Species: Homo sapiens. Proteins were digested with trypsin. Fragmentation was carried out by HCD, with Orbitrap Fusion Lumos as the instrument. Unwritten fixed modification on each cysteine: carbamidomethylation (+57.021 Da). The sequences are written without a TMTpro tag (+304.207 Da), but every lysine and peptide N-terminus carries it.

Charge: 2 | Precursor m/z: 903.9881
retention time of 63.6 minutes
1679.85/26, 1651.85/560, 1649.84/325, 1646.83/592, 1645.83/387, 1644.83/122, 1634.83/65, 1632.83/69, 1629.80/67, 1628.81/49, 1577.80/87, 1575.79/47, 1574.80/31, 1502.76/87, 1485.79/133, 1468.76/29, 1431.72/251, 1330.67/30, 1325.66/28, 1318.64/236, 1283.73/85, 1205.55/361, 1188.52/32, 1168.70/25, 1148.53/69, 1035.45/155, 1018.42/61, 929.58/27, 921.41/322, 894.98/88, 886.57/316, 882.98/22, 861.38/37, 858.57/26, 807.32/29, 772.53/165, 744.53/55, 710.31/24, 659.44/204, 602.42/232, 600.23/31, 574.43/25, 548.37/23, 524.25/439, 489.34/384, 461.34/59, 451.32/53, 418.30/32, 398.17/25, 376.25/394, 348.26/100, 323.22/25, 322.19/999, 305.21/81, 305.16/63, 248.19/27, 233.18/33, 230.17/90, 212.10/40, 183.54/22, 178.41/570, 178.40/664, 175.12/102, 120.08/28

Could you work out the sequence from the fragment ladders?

Taking the precursor at m/z 903.9881 with its charge of 2+, we get a neutral mass of 1805.962 Da.

y ions read from the C-terminal end; the starting point is water plus a proton (19.018):
y1 175.12: +156.10 = R
y2 322.19: +147.07 = F
y4 524.25: +202.06 = a gap, perhaps A + M, or D + S
y 710.31: +186.06 = a gap, perhaps W, or A + D, or E + G
y 921.41: +211.10 = a gap, perhaps N + P
y 1035.45: +114.04 = N
y 1148.53: +113.08 = L/I
y 1205.55: +57.02 = G
y 1318.64: +113.09 = L/I
y 1431.72: +113.08 = L/I
Whole peptide (MH+) minus the last y ion: 375.25 = A with the terminal +304.21

b ladder as read from the N-terminus, with a proton (1.007) as the base:
b1 376.25: +375.24 = A with the terminal +304.21
b2 489.34: +113.09 = L/I
b3 602.42: +113.08 = L/I
b4 659.44: +57.02 = G
b5 772.53: +113.09 = L/I
b6 886.57: +114.04 = N
b 1168.70: +282.13 = a stretch of undetermined residues
b 1283.73: +115.03 = D
b 1485.79: +202.06 = a gap, perhaps A + M, or D + S
MH+ less water exceeds the last b ion by 303.17, corresponding to a gap, perhaps F + R

b 1168.70 plus y 710.31 differs from the neutral mass plus two protons by 71.03 = A

These singly charged ions give only part of the sequence: ALLGLN[211.10 Da]AD[202.06 Da]FR. L stands for leucine or isoleucine, which have the same mass.

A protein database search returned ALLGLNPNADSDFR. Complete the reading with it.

Gap 211.10 -> PN (211.096)
Gap 202.06 -> SD (202.059)
Whole peptide: calculated 1805.960 Da, measured 1805.962.

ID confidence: 0.99
Matched peaks: 322.19 y2+, 524.25 y4+, 376.25 b1+, 489.34 b2+, 1205.55 y11+, 921.41 y8+, 886.57 b6+, 1431.72 y13+, 1318.64 y12+, 602.42 b3+, 659.44 b4+, 772.53 b5+, 1035.45 y9+, 1485.79 b12+, 175.12 y1+, 348.26 a1+, 894.98 parent-H2O++, 1283.73 b10+, 305.21 intact tag, 1148.53 y10+, 305.16 y2-NH3+, 1018.42 y9-NH3+, 461.34 a2+, 744.53 a5+, 212.10 internal NP, 1188.52 y11-NH3+, 600.23 internal PNADSD, 807.32 y7-NH3+, 1468.76 b12-NH3+, 120.08 F immonium, 858.57 a6+, 574.43 a3+, 398.17 internal PNAD, 1168.70 b9+, 710.31 y6+